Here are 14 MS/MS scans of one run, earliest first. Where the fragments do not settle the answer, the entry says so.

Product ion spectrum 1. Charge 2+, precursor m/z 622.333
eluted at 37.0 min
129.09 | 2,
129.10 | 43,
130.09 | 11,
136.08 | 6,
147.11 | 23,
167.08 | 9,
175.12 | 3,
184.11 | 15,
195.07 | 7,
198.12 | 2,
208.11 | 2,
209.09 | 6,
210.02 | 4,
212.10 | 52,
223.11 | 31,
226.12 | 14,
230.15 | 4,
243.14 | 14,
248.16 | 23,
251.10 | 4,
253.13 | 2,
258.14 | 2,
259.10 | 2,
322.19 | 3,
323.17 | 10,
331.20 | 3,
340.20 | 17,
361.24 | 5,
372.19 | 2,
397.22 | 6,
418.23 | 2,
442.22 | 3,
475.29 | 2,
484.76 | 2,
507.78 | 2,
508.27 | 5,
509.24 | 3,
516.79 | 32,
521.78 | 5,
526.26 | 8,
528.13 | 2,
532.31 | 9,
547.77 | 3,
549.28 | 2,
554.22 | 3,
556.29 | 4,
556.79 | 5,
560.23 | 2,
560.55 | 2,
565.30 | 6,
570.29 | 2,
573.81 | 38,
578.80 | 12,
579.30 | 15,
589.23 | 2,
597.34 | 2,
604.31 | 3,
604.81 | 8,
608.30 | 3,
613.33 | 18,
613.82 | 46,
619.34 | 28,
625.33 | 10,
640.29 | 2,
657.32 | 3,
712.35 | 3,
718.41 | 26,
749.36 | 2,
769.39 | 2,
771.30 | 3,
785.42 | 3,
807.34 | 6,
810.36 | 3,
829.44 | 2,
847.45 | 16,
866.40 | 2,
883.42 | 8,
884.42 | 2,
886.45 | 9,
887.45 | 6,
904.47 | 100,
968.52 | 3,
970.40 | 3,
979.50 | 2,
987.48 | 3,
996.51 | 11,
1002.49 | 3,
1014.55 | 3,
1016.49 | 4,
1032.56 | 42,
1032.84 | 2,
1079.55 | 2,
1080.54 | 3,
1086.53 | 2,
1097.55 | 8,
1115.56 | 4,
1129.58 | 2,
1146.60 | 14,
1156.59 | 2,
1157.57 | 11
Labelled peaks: 129.10: y1-H2O, 130.09: y1-NH3, 147.11: y1, 184.11: a2, 195.07: b2-NH3, 212.10: b2, 230.15: y2-H2O, 243.14: internal NK, 248.16: y2, 259.10: internal SGN, 322.19: b3-H2O, 323.17: b3-NH3, 340.20: b3, 361.24: y3, 372.19: internal SGNL, 397.22: b4, 442.22: b9++, 475.29: y4, 507.78: y10-H2O++, 508.27: y10-NH3++, 509.24: b5-NH3, 516.79: y10++, 526.26: b5, 532.31: y5, 549.28: b11++, 565.30: y11-NH3++, 573.81: y11++, 608.30: b6-NH3, 613.33: prec-H2O++, 613.82: prec-NH3++, 619.34: y6, 625.33: b6, 712.35: b7, 718.41: y7, 769.39: b8, 829.44: y8-H2O, 847.45: y8, 866.40: b9-NH3, 883.42: b9, 886.45: y9-H2O, 887.45: y9-NH3, 904.47: y9, 996.51: b10, 1014.55: y10-H2O, 1032.56: y10, 1079.55: b11-H2O, 1097.55: b11, 1129.58: y11-NH3, 1146.60: y11
Candidate: PNKGEVSGNLTK
Chance of being right: 99%
Chemical formula: C52H90N16O19
Monoisotopic mass: 1242.6568 Da

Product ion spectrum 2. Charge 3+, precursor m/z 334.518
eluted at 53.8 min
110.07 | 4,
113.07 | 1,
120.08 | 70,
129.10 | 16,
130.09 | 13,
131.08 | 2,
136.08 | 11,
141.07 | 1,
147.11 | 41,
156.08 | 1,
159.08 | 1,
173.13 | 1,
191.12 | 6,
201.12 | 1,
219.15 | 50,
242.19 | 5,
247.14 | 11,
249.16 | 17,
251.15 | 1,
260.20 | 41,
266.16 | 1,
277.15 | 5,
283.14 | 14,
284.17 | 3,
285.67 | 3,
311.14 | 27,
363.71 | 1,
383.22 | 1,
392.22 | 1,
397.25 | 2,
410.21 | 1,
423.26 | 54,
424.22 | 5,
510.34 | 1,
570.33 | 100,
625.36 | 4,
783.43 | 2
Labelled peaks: 110.07: immonium H, 120.08: immonium F, 129.10: y1-H2O, 130.09: y1-NH3, 147.11: y1, 191.12: a2, 266.16: y2-H2O, 284.17: y2, 363.71: y6++, 383.22: y7-H2O++, 392.22: y7++, 397.25: y3, 510.34: y4, 625.36: y5, 783.43: y7
Candidate: AFGTDILHK
Chance of being right: 99%
Chemical formula: C46H72N12O13
Monoisotopic mass: 1000.5342 Da
Protein's organism: Cricetulus griseus

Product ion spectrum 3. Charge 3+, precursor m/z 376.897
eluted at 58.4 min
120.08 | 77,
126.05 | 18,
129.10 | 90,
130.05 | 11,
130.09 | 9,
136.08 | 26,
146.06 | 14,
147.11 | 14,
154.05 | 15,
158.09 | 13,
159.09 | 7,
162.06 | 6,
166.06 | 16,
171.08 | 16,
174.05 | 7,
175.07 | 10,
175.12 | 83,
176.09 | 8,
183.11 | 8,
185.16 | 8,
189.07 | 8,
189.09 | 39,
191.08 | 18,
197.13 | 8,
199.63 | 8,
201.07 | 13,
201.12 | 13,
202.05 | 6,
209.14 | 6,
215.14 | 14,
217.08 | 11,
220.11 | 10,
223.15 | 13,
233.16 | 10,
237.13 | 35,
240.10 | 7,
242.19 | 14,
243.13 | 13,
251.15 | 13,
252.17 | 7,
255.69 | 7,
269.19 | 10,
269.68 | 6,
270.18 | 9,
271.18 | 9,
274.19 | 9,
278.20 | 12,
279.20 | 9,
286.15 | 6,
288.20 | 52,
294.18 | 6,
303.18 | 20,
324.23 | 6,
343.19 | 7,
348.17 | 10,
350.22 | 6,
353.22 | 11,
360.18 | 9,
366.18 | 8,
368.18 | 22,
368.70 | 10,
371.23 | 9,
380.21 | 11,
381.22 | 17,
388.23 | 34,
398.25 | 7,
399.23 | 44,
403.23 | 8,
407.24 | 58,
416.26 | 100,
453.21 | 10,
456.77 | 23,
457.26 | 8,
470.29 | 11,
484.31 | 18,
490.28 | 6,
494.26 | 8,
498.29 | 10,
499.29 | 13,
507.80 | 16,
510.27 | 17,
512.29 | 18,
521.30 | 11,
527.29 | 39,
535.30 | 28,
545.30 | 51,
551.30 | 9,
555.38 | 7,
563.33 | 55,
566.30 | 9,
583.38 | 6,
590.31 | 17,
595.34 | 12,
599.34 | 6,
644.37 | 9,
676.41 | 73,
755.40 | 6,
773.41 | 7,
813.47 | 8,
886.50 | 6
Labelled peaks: 158.09: y1-NH3, 175.12: y1, 242.19: b2, 271.18: y2-NH3, 288.20: y2, 353.22: internal KLE-H2O, 371.23: internal KLE, 398.25: y3-H2O, 399.23: y3-NH3, 416.26: y3, 470.29: internal KLEV, 484.31: b4, 499.29: y8-NH3++, 507.80: y8++, 527.29: y4-H2O, 545.30: y4, 555.38: a5, 583.38: b5, 644.37: y5, 755.40: y6-H2O, 773.41: y6, 886.50: y7
Candidate: LKLEVEQLR with an M+1 precursor
Chance of being right: 99%
Chemical formula: C50H90N14O15
Monoisotopic mass: 1126.6710 Da
Protein's organism: Cricetulus griseus

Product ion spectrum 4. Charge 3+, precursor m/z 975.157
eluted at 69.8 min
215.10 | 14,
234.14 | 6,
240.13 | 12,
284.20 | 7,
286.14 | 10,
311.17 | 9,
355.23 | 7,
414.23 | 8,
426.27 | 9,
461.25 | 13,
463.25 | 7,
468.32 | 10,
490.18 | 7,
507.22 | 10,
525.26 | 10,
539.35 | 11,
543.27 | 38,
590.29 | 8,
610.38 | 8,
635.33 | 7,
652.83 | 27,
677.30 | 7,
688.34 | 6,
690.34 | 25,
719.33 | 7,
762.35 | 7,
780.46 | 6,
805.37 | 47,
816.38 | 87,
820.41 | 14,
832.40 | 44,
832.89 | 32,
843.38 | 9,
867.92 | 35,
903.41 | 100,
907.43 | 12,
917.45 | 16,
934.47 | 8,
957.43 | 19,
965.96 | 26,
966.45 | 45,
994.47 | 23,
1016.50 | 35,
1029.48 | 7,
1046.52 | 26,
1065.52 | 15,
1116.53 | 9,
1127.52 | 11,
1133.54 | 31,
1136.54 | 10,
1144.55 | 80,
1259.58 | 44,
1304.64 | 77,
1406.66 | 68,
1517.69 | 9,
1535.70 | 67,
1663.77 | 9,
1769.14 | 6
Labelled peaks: 234.14: y2, 284.20: b3, 355.23: b4, 463.25: y4, 468.32: b5, 539.35: b6, 610.38: b7, 635.33: y6, 652.83: y14++, 688.34: y15++, 780.46: b9-H2O, 820.41: y8, 907.43: y9, 994.47: y10, 1065.52: y11, 1136.54: y12, 1304.64: y14
Candidate: VLAALAASTGSSSVASSSAPAAASSGQATTQSK with an M+1 precursor
Chance of being right: 90%
Chemical formula: C119H204N36O49
Monoisotopic mass: 2921.4578 Da

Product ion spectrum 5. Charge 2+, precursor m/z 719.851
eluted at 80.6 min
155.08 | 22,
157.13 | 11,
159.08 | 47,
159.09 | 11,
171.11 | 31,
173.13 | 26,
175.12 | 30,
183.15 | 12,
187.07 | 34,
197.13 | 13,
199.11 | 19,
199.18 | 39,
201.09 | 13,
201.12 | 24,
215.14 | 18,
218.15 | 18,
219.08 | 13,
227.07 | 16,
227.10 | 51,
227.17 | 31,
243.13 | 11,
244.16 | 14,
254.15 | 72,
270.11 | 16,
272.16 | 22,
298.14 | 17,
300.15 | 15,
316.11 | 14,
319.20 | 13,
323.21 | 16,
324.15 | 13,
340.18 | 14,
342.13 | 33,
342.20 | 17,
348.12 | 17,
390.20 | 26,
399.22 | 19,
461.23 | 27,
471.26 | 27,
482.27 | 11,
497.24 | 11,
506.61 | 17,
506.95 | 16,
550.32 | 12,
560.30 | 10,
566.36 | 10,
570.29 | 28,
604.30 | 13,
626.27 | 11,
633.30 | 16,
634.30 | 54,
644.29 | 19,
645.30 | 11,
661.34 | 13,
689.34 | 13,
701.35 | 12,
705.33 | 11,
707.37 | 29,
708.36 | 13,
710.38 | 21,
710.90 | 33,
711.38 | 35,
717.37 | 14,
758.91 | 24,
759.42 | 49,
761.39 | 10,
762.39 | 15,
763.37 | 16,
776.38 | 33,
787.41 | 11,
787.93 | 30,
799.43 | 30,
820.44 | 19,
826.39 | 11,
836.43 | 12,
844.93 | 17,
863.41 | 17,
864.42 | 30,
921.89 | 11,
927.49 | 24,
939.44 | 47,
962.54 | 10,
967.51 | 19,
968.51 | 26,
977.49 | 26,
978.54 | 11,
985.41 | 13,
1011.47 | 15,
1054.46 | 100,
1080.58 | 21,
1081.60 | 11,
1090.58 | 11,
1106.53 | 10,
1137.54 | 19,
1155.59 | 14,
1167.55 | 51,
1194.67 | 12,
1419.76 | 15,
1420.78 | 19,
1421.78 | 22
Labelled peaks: 159.08: b2, 244.16: a3, 254.15: b3-H2O, 272.16: b3, 342.20: internal LLD, 390.20: y4, 461.23: y5, 560.30: y6, 776.38: y8, 939.44: y9, 1054.46: y10, 1106.53: b11, 1167.55: y11
Candidate: ASLLDYDTVAGADK
Chance of being right: 99%
Chemical formula: C62H99N15O24
Monoisotopic mass: 1437.6987 Da
Protein's organism: Cricetulus griseus

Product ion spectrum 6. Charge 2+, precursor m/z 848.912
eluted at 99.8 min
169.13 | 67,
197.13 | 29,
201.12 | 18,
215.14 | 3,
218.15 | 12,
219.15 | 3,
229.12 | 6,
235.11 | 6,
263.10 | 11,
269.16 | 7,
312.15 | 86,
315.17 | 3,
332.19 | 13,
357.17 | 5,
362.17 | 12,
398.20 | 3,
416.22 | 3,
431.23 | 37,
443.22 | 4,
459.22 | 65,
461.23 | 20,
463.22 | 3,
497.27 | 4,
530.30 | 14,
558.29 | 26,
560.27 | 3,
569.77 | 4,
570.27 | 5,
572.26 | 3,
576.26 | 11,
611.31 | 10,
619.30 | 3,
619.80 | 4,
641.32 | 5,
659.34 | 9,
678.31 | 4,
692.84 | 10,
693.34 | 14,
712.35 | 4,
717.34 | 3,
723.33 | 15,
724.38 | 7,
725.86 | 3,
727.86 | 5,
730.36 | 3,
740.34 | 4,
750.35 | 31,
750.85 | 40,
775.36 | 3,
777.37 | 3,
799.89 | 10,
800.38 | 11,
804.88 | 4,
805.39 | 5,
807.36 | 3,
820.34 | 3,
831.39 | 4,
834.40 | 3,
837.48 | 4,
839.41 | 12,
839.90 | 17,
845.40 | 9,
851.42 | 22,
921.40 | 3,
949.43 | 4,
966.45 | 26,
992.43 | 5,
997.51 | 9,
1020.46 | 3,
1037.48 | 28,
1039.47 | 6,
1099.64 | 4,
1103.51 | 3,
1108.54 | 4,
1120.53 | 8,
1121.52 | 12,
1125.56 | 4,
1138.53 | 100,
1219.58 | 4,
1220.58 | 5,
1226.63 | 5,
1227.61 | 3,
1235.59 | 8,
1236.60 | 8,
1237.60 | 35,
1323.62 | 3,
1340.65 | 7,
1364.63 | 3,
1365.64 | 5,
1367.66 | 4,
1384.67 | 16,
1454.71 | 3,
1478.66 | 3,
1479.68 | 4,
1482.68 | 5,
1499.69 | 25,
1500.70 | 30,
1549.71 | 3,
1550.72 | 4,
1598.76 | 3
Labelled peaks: 201.12: a2, 229.12: b2, 269.16: y2, 357.17: b3, 398.20: y3, 497.27: y4, 572.26: b5, 611.31: y5, 725.86: y12-H2O++, 837.48: y7, 839.90: prec-H2O++, 997.51: y8, 1108.54: y9-NH3, 1125.56: y9, 1226.63: y10, 1323.62: y11-NH3, 1340.65: y11
Candidate: DIQNTQC[Carbamidomethyl]LLNVEHL
Chance of being right: 90%
Chemical formula: C71H117N21O25S
Monoisotopic mass: 1695.8250 Da

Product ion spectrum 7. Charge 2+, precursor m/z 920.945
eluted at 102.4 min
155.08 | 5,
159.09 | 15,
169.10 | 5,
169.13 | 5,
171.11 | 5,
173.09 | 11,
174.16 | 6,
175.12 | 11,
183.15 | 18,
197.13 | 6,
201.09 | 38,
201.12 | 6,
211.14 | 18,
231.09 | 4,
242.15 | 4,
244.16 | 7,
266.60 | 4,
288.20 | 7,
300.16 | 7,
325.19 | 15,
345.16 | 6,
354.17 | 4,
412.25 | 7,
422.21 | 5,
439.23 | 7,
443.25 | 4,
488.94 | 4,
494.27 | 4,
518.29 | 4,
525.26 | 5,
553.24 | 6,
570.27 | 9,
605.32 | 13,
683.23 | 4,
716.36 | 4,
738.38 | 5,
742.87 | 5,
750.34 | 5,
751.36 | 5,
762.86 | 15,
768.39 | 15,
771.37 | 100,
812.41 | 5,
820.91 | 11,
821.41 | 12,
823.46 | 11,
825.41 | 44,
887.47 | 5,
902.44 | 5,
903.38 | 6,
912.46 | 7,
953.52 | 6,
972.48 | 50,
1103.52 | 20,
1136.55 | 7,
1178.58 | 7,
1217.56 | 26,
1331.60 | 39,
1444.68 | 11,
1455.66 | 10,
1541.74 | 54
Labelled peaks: 169.13: internal VP-CO, 173.09: a2, 175.12: y1, 183.15: internal PL-CO, 197.13: internal VP, 201.09: b2, 211.14: internal PL, 288.20: y2, 300.16: b3, 325.19: internal PLN, 439.23: internal PLNN, 518.29: y4, 605.32: y5, 738.38: b7, 751.36: y6-NH3, 762.86: y13-NH3++, 768.39: y6, 771.37: y13++, 820.91: y14++, 821.41: y14++ isotope, 825.41: y7, 972.48: y8, 1103.52: y9, 1217.56: y10, 1331.60: y11, 1444.68: y12, 1541.74: y13
Candidate: AEVPLNNMFGYSTELR
Chance of being right: 99%
Chemical formula: C81H125N21O26S
Monoisotopic mass: 1839.8825 Da
Protein's organism: Cricetulus griseus

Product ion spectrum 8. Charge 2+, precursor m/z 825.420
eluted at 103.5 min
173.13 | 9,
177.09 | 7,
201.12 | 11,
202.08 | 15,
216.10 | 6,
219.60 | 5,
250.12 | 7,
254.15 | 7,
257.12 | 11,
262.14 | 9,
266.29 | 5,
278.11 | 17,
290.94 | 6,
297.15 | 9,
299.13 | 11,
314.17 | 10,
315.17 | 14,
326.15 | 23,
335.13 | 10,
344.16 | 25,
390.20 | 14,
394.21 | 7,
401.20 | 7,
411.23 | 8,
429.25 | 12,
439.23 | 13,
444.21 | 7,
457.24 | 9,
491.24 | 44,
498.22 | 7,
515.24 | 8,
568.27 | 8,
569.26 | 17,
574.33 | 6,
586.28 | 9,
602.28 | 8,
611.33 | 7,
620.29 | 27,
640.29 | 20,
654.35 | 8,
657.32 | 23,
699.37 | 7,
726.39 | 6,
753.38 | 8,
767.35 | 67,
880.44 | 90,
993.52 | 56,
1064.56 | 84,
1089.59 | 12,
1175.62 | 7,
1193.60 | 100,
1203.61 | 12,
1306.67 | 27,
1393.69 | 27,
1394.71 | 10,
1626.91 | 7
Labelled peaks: 173.13: internal SL-CO, 201.12: internal SL, 202.08: internal NS, 257.12: b3, 262.14: y2, 297.15: internal NSL-H2O, 314.17: internal LEA, 315.17: internal NSL, 326.15: b4-H2O, 344.16: b4, 390.20: y3, 401.20: internal SLEA, 429.25: a5, 439.23: b5-H2O, 444.21: internal NSLE, 457.24: b5, 491.24: y4, 568.27: b6-H2O, 569.26: b6-NH3, 586.28: b6, 602.28: y5-H2O, 620.29: y5, 640.29: b7-NH3, 657.32: b7, 753.38: b8-NH3, 767.35: y6, 880.44: y7, 993.52: y8, 1064.56: y9, 1193.60: y10, 1306.67: y11
Candidate: AANSLEALIFETQDK
Chance of being right: 75%

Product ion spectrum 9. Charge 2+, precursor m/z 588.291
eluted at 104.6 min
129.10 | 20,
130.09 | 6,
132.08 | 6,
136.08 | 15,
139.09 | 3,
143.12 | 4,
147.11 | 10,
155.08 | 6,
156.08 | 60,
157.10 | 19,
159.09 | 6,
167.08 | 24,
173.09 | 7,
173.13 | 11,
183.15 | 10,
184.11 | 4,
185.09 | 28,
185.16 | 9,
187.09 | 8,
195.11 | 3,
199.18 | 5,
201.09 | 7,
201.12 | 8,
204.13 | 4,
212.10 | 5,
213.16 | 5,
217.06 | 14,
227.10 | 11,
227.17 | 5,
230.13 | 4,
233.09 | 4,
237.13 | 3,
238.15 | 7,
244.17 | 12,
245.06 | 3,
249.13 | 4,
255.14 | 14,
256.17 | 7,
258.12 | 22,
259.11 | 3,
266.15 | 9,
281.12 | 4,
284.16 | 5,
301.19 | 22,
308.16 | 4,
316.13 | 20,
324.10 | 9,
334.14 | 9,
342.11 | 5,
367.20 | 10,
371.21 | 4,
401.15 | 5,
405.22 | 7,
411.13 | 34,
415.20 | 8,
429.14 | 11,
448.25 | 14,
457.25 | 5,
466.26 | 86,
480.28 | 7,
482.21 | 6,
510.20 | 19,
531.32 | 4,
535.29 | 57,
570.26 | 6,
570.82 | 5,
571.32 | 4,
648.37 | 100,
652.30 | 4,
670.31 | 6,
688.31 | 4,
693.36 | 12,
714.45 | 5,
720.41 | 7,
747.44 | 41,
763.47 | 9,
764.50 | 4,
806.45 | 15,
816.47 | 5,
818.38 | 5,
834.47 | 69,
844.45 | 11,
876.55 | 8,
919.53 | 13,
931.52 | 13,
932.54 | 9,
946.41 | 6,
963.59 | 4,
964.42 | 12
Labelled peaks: 129.10: y1-H2O, 130.09: y1-NH3, 147.11: y1, 155.08: internal GP, 157.10: internal PS-CO, 167.08: internal PS-H2O, 173.13: internal IS-CO, 185.09: internal PS, 185.16: internal VI-CO, 201.12: internal IS, 213.16: internal VI, 217.06: a2, 244.17: y2, 245.06: b2, 284.16: y3-NH3, 301.19: y3, 324.10: b3-H2O, 342.11: b3, 401.15: a4, 411.13: b4-H2O, 429.14: b4, 448.25: y4, 466.26: y9++, 510.20: b5-H2O, 535.29: y5, 648.37: y6, 747.44: y7, 834.47: y8, 931.52: y9
Candidate: C[Pyro-carbamidomethyl]TPSVISFGPK
Chance of being right: 75%

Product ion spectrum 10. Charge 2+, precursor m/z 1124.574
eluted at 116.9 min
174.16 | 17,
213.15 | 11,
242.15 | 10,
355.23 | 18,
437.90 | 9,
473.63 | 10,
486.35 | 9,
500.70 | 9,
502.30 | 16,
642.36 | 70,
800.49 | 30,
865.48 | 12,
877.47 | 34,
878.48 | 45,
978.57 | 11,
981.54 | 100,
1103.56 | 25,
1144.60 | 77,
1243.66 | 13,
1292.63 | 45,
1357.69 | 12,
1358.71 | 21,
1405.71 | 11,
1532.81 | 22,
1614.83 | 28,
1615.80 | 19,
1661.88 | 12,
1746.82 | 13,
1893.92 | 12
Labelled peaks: 242.15: internal LQ, 355.23: b3, 502.30: b4, 642.36: y5, 981.54: y8, 1103.56: b9, 1144.60: y9, 1243.66: y10, 1357.69: y11, 1614.83: y13
Candidate: LLQFMEQNVYPLEPELQR with an M+1 precursor
Chance of being right: 75%
Also possible: LLQFMEQN[Deamidated]VYPLEPELQR, probability 15%

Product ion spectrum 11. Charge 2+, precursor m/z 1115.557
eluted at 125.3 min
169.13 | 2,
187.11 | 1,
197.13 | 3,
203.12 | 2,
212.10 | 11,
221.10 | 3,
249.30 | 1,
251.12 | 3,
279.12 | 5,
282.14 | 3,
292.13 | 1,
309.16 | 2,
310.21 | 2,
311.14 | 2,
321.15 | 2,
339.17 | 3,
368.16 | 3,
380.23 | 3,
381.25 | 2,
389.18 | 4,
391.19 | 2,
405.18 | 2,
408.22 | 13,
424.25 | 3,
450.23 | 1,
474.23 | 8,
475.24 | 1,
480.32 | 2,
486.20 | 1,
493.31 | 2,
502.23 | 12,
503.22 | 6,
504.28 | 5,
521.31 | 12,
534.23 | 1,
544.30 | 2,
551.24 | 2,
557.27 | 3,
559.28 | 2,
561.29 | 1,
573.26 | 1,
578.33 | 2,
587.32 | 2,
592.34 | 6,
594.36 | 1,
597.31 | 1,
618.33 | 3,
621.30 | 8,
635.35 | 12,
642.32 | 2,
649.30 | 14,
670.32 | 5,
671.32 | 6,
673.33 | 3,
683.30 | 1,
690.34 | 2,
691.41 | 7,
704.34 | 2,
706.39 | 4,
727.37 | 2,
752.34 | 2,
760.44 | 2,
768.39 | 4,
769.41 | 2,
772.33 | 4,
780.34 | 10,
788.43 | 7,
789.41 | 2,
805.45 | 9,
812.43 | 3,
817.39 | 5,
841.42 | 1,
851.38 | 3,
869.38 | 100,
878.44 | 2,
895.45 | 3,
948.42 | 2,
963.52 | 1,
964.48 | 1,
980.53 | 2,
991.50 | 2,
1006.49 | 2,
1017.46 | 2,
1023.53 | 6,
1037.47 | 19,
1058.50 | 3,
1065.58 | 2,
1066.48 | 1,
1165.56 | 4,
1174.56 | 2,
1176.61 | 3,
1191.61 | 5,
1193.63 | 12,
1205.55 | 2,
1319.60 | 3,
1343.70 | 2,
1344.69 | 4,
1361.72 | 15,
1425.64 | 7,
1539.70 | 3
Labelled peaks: 169.13: internal VP-CO, 197.13: internal VP, 212.10: internal PN, 221.10: y2, 251.12: internal FM-CO, 279.12: internal FM, 282.14: internal PPS, 309.16: internal PNP, 310.21: internal PVI, 311.14: internal YF, 339.17: internal PPSG, 368.16: y3, 389.18: internal PYQ, 405.18: internal PSGY, 408.22: internal VPNP, 424.25: internal NPVI, 502.23: internal PPSGY, 503.22: internal NPYQ, 521.31: internal PNPVI, 557.27: internal PYQPA, 578.33: b6, 635.35: internal PNPVIN, 649.30: internal PPSGYF, 691.41: b7, 772.33: y7, 788.43: b8-NH3, 805.45: b8, 851.38: y8-H2O, 869.38: y8, 1037.47: y10, 1065.58: b10, 1176.61: b11-NH3, 1193.63: b11, 1343.70: b13-H2O, 1344.69: b13-NH3, 1361.72: b13, 1425.64: y13, 1539.70: y14
Candidate: AVPNPVINPYQPAPPSGYFMA
Chance of being right: 90%
Chemical formula: C105H152N24O28S
Monoisotopic mass: 2229.0929 Da

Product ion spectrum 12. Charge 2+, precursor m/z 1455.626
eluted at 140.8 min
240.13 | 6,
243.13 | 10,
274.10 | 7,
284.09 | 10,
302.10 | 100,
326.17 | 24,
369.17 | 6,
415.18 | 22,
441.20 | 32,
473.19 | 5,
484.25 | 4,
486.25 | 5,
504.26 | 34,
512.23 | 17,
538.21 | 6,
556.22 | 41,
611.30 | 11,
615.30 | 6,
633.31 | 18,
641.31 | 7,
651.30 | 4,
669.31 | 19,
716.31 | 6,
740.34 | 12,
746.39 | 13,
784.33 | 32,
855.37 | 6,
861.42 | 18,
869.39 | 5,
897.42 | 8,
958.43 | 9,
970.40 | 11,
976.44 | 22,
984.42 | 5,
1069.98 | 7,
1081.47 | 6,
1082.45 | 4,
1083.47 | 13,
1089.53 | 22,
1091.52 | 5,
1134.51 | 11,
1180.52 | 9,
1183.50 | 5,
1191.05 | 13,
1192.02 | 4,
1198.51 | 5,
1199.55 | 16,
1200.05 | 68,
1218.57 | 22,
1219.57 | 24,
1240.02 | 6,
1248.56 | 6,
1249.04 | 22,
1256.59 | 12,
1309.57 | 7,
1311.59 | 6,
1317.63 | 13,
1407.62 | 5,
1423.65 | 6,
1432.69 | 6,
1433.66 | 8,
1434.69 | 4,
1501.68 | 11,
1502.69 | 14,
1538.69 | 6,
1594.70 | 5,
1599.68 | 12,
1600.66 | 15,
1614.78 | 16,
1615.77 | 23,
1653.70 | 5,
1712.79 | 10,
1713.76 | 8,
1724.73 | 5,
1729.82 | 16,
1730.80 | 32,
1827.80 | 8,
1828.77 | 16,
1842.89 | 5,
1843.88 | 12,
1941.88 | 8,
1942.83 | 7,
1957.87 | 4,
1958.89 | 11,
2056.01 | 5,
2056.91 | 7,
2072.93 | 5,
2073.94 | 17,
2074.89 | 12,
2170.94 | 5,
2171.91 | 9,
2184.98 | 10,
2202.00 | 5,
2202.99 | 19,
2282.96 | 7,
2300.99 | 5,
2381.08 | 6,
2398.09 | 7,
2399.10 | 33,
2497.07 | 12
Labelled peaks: 243.13: y2-H2O, 274.10: a3, 284.09: b3-H2O, 302.10: b3, 326.17: internal PVE, 415.18: b4, 441.20: internal PVED, 473.19: internal EDDI, 486.25: y4-H2O, 504.26: y4, 512.23: b5, 556.22: internal PVEDD, 611.30: b6, 615.30: y5-H2O, 633.31: y5, 669.31: internal PVEDDI, 740.34: b7, 746.39: y6, 855.37: b8, 861.42: y7, 958.43: y8-H2O, 970.40: b9, 976.44: y8, 1083.47: b10, 1089.53: y9, 1198.51: b11, 1199.55: y21-H3PO4++, 1218.57: y10, 1219.57: y10 isotope, 1240.02: y21-NH3++, 1311.59: b12, 1317.63: y11, 1501.68: y13-H3PO4, 1502.69: y13-H3PO4 isotope, 1594.70: b15-H3PO4, 1599.68: y13, 1614.78: y14-H3PO4, 1842.89: y16-H3PO4, 2072.93: y18-H3PO4, 2202.00: y19-H3PO4, 2398.09: y21-H3PO4
Candidate: DGELPVEDDIDLS[Phospho]DVELDDLEKDEL
Chance of being right: 95%
Chemical formula: C119H189N26O56P
Monoisotopic mass: 2909.2478 Da

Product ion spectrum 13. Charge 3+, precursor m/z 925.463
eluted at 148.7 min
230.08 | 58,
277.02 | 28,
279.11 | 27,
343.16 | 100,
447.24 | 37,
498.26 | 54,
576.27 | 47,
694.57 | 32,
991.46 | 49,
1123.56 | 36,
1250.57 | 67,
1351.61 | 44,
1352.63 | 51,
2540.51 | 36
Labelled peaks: 230.08: b2, 343.16: b3, 447.24: y3, 498.26: internal PETAV, 576.27: y4, 991.46: y8, 1250.57: y10, 1351.61: y11
Candidate: NDLPETAVIGLLWTC[Carbamidomethyl]VMNAVEWNK with an M+1 precursor
Chance of being right: 90%
Chemical formula: C124H193N31O37S2
Monoisotopic mass: 2772.3615 Da

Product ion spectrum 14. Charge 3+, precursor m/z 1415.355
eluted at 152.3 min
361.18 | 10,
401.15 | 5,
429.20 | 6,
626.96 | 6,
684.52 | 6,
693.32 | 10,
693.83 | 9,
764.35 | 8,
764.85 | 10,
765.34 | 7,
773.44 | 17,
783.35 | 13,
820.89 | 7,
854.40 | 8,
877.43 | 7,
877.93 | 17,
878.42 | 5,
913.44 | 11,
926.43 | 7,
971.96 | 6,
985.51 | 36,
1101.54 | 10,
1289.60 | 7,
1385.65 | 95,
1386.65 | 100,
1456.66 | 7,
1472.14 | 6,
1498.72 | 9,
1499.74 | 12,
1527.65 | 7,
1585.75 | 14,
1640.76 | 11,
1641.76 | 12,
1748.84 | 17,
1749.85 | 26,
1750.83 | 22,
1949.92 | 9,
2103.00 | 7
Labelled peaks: 361.18: y3, 401.15: internal PGMD, 429.20: internal LADE, 693.32: y12++, 765.34: b6-H2O, 773.44: y6, 783.35: b6, 854.40: b7, 985.51: y8, 1385.65: y12, 1386.65: y12 isotope, 1456.66: b13, 1498.72: y13, 1585.75: y14, 1640.76: b15, 1641.76: b15 isotope, 1748.84: y15
Candidate: VLYDYEAADSSELALLADELITVYSLPGMDPDWLIGER with an M+1 precursor
Chance of being right: 90%
Chemical formula: C192H292N42O64S
Monoisotopic mass: 4242.0606 Da

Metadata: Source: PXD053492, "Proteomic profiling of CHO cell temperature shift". The biological material was derived from Cricetulus griseus. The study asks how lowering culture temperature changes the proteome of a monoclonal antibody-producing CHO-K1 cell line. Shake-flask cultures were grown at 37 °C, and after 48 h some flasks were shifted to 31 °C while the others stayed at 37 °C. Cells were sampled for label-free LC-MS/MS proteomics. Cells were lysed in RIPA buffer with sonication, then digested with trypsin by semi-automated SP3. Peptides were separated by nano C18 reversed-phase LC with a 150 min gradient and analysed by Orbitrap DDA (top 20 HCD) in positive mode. Recorded for this sample: strain: CHO-K1 (monoclonal antibody producing); material: cells; medium: SFM-II; treatment: temperature shift to 31 °C. Proteolysis: trypsin. Acquired on Orbitrap Eclipse with HCD.